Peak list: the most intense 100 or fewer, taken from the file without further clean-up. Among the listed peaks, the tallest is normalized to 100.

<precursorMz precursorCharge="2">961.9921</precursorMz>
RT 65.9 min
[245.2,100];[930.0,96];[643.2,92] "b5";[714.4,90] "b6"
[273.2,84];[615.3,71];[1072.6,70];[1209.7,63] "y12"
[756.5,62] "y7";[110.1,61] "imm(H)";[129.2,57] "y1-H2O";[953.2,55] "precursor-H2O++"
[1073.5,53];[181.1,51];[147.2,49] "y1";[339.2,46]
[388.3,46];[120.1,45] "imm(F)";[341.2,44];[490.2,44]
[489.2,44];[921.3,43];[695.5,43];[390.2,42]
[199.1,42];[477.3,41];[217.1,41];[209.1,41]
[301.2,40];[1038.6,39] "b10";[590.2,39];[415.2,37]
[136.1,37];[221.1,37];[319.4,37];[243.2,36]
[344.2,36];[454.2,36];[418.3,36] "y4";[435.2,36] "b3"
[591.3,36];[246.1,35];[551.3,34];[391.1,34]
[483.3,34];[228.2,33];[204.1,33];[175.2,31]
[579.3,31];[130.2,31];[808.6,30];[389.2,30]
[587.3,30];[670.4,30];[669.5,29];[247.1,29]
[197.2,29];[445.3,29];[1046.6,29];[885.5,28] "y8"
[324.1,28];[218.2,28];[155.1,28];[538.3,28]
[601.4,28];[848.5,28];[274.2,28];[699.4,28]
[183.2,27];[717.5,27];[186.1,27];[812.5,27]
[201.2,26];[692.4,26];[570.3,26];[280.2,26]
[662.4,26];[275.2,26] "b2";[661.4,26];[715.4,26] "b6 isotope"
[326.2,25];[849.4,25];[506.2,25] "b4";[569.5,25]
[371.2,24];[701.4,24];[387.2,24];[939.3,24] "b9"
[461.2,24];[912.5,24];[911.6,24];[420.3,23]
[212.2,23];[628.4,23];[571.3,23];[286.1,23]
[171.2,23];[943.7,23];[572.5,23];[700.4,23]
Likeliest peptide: [Delta:H(2)C(2)]-TFC[Carbamidomethyl]AHAPGAVEPLQSAIK
Posterior probability: 90%
Calculated mass: 1921.9720 Da; Precursor error: -1.2 ppm; Cleavages seen: 10 of 17; Residues whose order the peaks leave open: T1-F2, P7-A9, P12-Q14, S15-I17

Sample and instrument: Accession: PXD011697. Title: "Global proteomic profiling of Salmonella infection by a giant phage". Species: Salmonella phage SPN3US. Sample details: material: cells; medium: M9CA medium with glucose. The enzyme used for digestion was trypsin. The experiment used Orbitrap Fusion Lumos as its mass spectrometer. Low-resolution MS/MS; allow 0.5 m/z on fragment masses.